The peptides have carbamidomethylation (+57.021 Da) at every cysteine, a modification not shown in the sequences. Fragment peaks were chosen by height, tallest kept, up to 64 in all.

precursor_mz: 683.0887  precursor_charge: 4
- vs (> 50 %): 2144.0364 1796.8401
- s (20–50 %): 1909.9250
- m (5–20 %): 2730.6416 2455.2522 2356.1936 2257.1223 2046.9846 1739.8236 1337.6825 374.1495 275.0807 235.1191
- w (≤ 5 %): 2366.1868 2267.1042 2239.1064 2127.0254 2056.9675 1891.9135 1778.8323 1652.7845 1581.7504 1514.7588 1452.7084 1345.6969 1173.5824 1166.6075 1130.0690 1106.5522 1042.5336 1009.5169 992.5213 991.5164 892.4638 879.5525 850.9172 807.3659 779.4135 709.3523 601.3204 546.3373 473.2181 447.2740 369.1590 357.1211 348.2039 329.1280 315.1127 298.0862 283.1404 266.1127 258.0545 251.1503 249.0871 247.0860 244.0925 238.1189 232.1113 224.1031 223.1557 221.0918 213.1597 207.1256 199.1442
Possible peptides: {"NCVVLPHIGSAEDATRTEMATLTSR": "secure"}
Modified residues: only the fixed ones; Elemental formula: C112H189N35O40S2; Error: -0.6 ppm; Bond coverage: 13 of 24; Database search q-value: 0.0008; Source protein: Glyoxylate reductase/hydroxypyruvate reductase (NEMVEDRAFT_v1g185114, A7S382); Organism: Nematostella vectensis; Precursor neutral mass: 2728.326 Da; Stretches of unproven order: N1-C2, A14-E18, M19-R25
Matched peaks: 199.1442 (int VV), 207.1256 (int PH-CO), 213.1597 (int VL), 223.1557 (int HI-CO), 235.1191 (int PH), 247.0860 (a(2)), 251.1503 (int HI), 258.0545 (b(2)-NH3), 275.0807 (b(2)), 348.2039 (int LPH), 357.1211 (b(3)-NH3), 374.1495 (b(3)), 447.2740 (int VLPH), 473.2181 (b(4)), 779.4135 (y(7)), 1337.6825 (y(12)), 1452.7084 (y(13)), 1581.7504 (y(14)), 1652.7845 (y(15)), 1739.8236 (y(16)), 1778.8323 (y(17)-H2O), 1796.8401 (y(17)), 1891.9135 (y(18)-H2O), 1909.9250 (y(18)), 2046.9846 (y(19)), 2127.0254 (y(20)-NH3), 2144.0364 (y(20)), 2239.1064 (y(21)-H2O), 2257.1223 (y(21)), 2356.1936 (y(22)), 2455.2522 (y(23))

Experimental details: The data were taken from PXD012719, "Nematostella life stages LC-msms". Sample from Nematostella vectensis. The proteins underwent trypsin digestion. Mass spectrometer: Q Exactive. Charge deconvolution was applied to those fragments whose charge was readable.